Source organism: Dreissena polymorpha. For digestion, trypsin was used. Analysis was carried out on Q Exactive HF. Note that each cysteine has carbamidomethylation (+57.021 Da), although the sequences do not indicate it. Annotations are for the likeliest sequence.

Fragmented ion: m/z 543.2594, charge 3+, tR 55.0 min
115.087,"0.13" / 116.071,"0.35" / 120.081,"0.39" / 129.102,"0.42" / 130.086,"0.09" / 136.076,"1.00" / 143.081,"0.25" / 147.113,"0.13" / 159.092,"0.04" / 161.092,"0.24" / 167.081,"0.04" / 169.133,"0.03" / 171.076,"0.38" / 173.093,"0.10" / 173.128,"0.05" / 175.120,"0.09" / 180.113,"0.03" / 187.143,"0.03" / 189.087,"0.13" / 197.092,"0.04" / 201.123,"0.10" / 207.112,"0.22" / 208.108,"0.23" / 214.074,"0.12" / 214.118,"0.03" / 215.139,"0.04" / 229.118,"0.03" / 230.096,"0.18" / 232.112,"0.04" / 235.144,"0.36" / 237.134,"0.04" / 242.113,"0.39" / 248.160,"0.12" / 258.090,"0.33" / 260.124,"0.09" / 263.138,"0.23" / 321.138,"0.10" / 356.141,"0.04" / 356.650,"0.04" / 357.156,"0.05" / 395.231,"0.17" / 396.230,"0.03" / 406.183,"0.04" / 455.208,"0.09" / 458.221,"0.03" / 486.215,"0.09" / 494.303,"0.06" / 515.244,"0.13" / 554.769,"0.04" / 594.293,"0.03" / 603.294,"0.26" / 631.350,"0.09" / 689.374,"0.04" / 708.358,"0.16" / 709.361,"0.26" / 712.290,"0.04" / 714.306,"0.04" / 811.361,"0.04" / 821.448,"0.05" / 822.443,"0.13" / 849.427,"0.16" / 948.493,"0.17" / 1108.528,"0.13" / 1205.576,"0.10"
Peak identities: 147.113 (y1); 248.160 (y2); 395.231 (y3); 494.303 (y4); 631.350 (y5); 849.427 (y7); 948.493 (y8); 1108.528 (y9); 554.769 (y9++); 1205.576 (y10); 603.294 (y10++); 189.087 (b2); 260.124 (b3); 129.102 (y1-H2O); 130.086 (y1-NH3); 116.071 (y2-NH3++); 594.293 (y10-H2O++); 171.076 (b2-H2O); 242.113 (b3-H2O); 161.092 (a2); 173.093 (int. TA); 230.096 (int. PC-CO); 237.134 (int. HV); 258.090 (int. PC); 356.141 (int. SMH); 455.208 (int. VSMH); 515.244 (int. MHVF); 712.290 (int. PCVSMH); 120.081 (immonium F); 136.076 (immonium Y)
Possible identities:
* STAYPCVSMHVFTK (99%)
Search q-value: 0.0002; Protein match: C1q domain-containing protein (DPMN_032665, A0A9D4M4L7); Residues: 95-108; Taxon: Dreissena polymorpha; Observed mass: 1626.756 Da